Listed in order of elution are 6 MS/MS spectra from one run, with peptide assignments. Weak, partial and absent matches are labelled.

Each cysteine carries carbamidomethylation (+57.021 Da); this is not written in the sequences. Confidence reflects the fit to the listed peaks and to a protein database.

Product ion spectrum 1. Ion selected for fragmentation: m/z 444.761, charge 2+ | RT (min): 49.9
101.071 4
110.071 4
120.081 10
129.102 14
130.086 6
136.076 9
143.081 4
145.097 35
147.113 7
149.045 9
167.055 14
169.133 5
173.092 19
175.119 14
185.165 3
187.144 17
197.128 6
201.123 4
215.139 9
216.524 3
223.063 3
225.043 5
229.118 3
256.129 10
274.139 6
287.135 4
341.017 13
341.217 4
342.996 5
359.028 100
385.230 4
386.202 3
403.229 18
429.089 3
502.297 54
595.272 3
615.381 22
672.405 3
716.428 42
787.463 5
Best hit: TATIVVER [high, 99%]
Modified residues: none | Calculated mass: 887.5076 Da | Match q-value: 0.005 | Measured neutral mass: 887.507 Da
Annotated peaks:
175.12	y1
403.23	y3
502.30	y4
615.38	y5
716.43	y6
787.46	y7
173.09	b2
274.14	b3
287.14	y2-NH3
386.20	y3-NH3
385.23	y7-H2O++
256.13	b3-H2O
145.10	a2
187.14	internal TI-CO
197.13	internal TI-H2O
201.12	internal VE-CO
215.14	internal TI
229.12	internal VE

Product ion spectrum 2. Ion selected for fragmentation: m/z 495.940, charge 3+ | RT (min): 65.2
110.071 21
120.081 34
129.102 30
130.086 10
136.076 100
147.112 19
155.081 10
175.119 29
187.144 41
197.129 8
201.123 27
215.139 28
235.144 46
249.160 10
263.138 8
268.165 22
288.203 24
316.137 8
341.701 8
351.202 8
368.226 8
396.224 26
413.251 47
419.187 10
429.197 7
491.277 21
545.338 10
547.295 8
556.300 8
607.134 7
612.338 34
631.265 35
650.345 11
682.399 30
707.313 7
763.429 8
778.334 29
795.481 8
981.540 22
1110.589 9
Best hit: VYLEGEIHKD(me)IR [medium, 70%]; else VYLEGEIHK(me)DIR [very low, 15%]
Measured neutral mass: 1484.798 Da
Annotated peaks (best match):
175.12	y1
288.20	y2
545.34	y4
682.40	y5
341.70	y5++
795.48	y6
981.54	y8
491.28	y8++
1110.59	y9
612.34	y10++
263.14	b2
235.14	a2
429.20	internal LEGE
110.07	immonium H
136.08	immonium Y

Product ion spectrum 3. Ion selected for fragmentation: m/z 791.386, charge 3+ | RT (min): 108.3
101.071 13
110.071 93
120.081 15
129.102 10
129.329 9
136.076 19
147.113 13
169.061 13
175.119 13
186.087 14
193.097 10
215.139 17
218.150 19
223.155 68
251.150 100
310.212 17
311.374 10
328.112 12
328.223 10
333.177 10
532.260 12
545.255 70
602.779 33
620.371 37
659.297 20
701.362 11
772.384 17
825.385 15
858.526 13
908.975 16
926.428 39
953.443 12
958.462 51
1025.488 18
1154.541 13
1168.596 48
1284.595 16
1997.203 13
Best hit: HLMEISQNHNPIWINTQ(-nh3)DAK [low, 60%]; else HLMEISQNHNPIWIN(-nh3)TQDAK [very low, 15%]
Measured neutral mass: 2371.136 Da
Annotated peaks (best match):
147.11	y1
218.15	y2
333.18	y3
545.26	y5
659.30	y6
772.38	y7
958.46	y8
1168.60	y10
251.15	b2
953.44	b8
602.78	b10++
129.10	y1-H2O
223.16	a2
328.11	internal TQ(-nh3)D
101.07	immonium Q
110.07	immonium H

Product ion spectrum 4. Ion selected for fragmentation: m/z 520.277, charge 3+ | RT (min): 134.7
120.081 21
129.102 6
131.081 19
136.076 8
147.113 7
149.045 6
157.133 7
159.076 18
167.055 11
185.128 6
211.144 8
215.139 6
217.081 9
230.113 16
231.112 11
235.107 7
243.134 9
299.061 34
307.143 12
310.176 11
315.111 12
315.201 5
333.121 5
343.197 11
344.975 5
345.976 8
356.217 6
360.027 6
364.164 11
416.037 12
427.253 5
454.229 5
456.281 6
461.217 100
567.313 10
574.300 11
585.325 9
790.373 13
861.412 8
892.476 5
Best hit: none found
Measured neutral mass: 1557.809 Da

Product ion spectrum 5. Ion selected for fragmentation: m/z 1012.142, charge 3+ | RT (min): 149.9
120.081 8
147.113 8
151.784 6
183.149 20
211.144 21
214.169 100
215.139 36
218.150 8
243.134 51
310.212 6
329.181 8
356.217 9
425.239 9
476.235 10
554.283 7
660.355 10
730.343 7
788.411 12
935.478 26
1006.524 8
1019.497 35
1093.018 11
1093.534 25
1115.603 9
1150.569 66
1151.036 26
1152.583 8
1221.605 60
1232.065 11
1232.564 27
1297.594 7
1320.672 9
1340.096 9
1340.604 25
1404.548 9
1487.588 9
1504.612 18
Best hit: ELLSEYDFPGDDTPIVAGSAFQALEEAK with a sodium ion in place of a proton (+21.982 Da); the site is not settled [fairly high, 90%]
Measured neutral mass: 3033.404 Da
Annotated peaks:
147.11	y1
218.15	y2
476.24	y4
660.36	y6
788.41	y7
935.48	y8
1006.52	y9
1093.53	y10
1150.57	y11
1221.61	y12
1320.67	y13
1019.50	y20++
1093.02	y21++
1232.07	y23++
1340.10	y25++
243.13	b2
356.22	b3
1504.61	b13
329.18	y3-H2O
425.24	b4-H2O
554.28	b5-H2O
215.14	a2
183.15	internal PI-CO
211.14	internal PI
310.21	internal PIV
120.08	immonium F
1232.56	y23++ isotope
1340.60	y25++ isotope

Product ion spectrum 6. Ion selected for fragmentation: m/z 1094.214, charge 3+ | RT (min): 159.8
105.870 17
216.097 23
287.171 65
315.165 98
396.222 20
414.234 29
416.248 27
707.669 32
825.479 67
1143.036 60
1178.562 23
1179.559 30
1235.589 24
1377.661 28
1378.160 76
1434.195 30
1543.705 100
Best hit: TGGVVIGDIIAPIFFNTAEDGGCIPIQAPTAK with a calcium ion in place of two protons (+37.947 Da); the site is not settled [low, 40%]
Measured neutral mass: 3279.620 Da
Annotated peaks:
416.25	y4
825.48	y8
1143.04	y21++
1178.56	y22++
1377.66	y26++
1434.20	y27++
216.10	b3
315.17	b4
414.23	b5
396.22	b5-H2O
287.17	a4
1378.16	y26++ isotope

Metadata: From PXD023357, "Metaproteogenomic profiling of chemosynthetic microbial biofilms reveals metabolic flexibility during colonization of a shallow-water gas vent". Proteins extracted in Laemmli buffer with DTT, sonication, 95 °C, then urea; SDS-PAGE in-gel tryptic digest; label-free nanoLC-MS/MS on C18 with Q Exactive HF, data-dependent top-20 HCD; X!Tandem search against metagenomes. Conditions of this sample: organism: microbial mat metagenome (Epsilon- and Gammaproteobacteria); material: filamentous microbial biofilm; setting: shallow-water marine gas vent, about 3 m depth; extract: total protein, Laemmli buffer and urea, in-gel trypsin digest; method: label-free nanoLC-MS/MS, C18, Q Exactive HF, data-dependent acquisition. The proteins underwent trypsin digestion.